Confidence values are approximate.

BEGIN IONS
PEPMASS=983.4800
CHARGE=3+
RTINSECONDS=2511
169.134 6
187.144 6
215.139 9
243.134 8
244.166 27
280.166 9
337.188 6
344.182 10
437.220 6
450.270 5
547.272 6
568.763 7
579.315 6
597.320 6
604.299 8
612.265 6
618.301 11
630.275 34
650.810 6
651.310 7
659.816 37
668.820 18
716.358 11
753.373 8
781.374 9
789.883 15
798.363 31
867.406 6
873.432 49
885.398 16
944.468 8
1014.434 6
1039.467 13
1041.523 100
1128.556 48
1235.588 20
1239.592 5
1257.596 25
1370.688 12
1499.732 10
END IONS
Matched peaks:
1041.523: y11
873.432: y9
1128.556: y12
659.816: b12-H2O++
244.166: y2
1257.596: y13
1235.588: b11
668.820: b12++
789.883: b14++
1039.467: b9
1370.688: y14
716.358: b13-H2O++
1499.732: y15
344.182: internal TIE
781.374: b14-NH3++
215.139: internal TI
243.134: internal IE
944.468: y10
753.373: b6
568.763: b10++
437.220: y9++
187.144: internal TI-CO
547.272: y5
1239.592: y13-H2O
First choice: M(ox)QVHIQNDGPVTIELESPAPGTATSDPK (confidence 99%)
Mods: oxidation on M1; Error: -1.7 ppm; Explained intensity: 74%; Protein match: D-aminoacyl-tRNA deacylase 1 (DTD1, Q8TEA8); Taxon: Homo sapiens

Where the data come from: Origin (species): Homo sapiens. The peptide ions were fragmented by HCD.